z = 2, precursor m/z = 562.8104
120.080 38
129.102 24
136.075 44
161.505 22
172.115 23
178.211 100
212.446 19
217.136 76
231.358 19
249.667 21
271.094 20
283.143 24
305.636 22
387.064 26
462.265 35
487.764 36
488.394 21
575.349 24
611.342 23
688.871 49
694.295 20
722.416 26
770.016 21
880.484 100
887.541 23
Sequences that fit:
1) MLSAFISSLR, probable
PTMs: none
Monoisotopic mass: 1123.6060 Da
Precursor mass error: +0.3 ppm
Share of listed intensity explained: 35%
Bonds covered: 4 of 9
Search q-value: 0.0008
Species: Mycolicibacterium smegmatis
Neutral mass: 1123.606 Da
Fragment assignments: 120.08: imm. F | 217.14: a_2 | 462.27: y_4 | 575.35: y_5 | 722.42: y_6 | 880.48: y_8

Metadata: The specimen is from Mycolicibacterium smegmatis. Sample conditions: material: cells; genotype: ApeB-FLAG; treatment: anhydrotetracycline induction; dose: 10 ng/mL anhydrotetracycline; time: stationary phase (24 h); medium: Middlebrook 7H9 with 0.2% glycerol and 0.05% Tween 80; extract: anti-FLAG immunoprecipitation eluate. Digestion of the proteins employed trypsin. The peptide ions were fragmented by HCD; the mass spectrometer was Orbitrap Fusion Lumos.